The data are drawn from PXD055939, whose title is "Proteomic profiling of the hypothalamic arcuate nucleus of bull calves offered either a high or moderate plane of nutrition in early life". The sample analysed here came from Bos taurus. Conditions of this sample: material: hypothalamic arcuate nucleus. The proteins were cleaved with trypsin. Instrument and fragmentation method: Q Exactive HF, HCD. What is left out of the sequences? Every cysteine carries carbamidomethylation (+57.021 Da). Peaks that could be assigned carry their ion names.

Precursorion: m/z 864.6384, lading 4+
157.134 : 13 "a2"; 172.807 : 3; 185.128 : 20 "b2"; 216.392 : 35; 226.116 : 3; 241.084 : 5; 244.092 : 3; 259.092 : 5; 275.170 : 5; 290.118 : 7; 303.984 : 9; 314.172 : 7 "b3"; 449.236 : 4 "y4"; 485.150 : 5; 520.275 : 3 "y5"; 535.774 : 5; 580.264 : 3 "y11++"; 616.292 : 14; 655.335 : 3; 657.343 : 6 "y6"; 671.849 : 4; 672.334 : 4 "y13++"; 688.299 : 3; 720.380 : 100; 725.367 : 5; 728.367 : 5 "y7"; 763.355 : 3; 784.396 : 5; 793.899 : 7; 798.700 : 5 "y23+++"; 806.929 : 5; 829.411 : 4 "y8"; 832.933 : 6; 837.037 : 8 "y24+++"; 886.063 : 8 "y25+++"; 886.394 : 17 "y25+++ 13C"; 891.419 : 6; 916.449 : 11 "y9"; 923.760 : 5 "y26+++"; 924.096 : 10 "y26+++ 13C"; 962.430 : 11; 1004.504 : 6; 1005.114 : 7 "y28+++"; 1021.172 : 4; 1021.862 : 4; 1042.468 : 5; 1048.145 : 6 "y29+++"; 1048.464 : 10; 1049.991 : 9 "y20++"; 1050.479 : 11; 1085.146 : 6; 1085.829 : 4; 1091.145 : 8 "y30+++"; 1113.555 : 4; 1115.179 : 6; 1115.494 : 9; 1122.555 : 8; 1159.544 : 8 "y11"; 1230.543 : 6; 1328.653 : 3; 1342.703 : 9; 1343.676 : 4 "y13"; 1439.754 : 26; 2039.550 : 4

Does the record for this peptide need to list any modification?
Nope.

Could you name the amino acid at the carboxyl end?
K, that is, lysine.

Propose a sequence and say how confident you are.
LAEEEDLFDSAHPEEGDLDLANESTAHAQSSK
P(correct): 99%
Apparently also in the isolation window: AAM[+15.9949]PPQIIQFPEDQK, charge 2, m/z 864.94; its peaks: y2 275.170, b3 290.118, y5 616.292, b7 725.367, y7 891.419, y8 1004.504, y11 1342.703, y12 1439.754